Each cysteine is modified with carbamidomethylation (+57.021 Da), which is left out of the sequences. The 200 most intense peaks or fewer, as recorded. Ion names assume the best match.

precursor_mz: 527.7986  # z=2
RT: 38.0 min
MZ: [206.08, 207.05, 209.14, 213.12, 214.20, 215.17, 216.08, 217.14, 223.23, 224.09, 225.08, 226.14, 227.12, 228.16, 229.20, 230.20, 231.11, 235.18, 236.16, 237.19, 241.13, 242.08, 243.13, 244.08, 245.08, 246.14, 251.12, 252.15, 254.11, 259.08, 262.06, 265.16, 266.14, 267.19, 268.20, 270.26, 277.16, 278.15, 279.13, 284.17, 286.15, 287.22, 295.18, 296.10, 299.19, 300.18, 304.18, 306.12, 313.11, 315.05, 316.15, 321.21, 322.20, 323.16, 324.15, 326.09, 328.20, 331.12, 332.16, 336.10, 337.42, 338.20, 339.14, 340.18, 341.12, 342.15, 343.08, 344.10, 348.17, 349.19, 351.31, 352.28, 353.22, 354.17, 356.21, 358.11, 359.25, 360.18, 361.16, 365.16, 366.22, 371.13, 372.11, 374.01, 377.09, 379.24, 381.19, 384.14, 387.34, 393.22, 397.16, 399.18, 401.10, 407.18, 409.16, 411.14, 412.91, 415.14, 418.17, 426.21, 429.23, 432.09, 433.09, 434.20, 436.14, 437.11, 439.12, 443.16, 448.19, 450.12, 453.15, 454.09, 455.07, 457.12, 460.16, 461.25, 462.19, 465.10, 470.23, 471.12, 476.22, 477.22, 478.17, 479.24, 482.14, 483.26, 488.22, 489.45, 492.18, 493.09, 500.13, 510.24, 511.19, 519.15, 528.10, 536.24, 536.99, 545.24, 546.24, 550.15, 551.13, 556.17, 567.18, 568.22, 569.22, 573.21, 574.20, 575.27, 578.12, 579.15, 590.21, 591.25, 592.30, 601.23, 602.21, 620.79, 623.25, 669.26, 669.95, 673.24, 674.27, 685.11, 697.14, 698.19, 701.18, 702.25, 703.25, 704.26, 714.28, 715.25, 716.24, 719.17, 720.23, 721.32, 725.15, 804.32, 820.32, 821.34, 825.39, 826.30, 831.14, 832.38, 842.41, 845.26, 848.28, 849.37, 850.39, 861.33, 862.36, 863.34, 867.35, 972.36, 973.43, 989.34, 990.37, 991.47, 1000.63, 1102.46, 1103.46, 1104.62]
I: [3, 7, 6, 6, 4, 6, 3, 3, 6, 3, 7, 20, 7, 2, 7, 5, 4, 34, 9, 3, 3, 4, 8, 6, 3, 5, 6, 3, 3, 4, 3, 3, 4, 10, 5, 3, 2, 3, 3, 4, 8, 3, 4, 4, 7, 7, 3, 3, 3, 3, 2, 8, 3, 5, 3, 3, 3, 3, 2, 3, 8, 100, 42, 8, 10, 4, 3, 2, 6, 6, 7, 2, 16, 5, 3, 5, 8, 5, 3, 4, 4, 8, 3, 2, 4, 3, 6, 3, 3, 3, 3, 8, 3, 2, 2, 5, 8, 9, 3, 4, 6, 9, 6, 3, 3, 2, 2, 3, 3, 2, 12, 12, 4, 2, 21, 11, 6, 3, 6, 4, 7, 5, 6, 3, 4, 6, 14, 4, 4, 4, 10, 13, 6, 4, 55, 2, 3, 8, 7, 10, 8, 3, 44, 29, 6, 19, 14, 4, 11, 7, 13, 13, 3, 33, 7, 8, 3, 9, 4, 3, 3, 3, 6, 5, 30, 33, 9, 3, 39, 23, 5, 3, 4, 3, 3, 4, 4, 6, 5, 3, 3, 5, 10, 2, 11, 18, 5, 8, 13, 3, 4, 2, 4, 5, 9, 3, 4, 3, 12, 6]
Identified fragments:
246.14 y2
341.12 b3 or y3-H2O
436.14 b4-H2O
488.22 y4
550.15 b5-NH3
567.18 b5
601.23 y5
602.21 y5 isotope
714.28 y6
715.25 y6 isotope
842.41 y7
862.36 b8-H2O
Ranked matches:
1. DPQIIEIAR (prob. 99%)
Modified residues: none
Theoretical neutral mass: 1053.5819 Da
Mass error: +0.7 ppm
Share of listed intensity explained: 14%
Bonds covered: 5 of 8
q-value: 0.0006
Precursor neutral mass: 1053.583 Da

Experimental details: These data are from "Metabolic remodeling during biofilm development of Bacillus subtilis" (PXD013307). Derived from Bacillus subtilis subsp. subtilis NCIB 3610 = ATCC 6051 = DSM 10. Recorded for this sample: strain: NCIB 3610; material: pellicle biofilm cells; time: 32 h. enzyme=trypsin. Note that fragmentation was by HCD. MS2 resolution: low (0.5 m/z tolerance).